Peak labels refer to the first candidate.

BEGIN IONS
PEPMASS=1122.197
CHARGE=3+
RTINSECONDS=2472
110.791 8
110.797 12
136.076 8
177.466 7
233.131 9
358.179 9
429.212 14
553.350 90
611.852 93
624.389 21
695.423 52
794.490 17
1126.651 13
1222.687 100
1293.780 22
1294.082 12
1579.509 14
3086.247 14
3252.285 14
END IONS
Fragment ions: 553.350 y5, 624.389 y6, 695.423 y7, 794.490 y8, 1222.687 y12, 611.852 y12++, 358.179 internal PPY, 429.212 internal APPY, 136.076 immonium Y
Sequence: DPEEGEGGYHGDEGAAGTITQAPPYAVAAPPLAR
Chance of being right: 0.60

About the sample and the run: Species: Homo sapiens. Precursor fragmentation: HCD.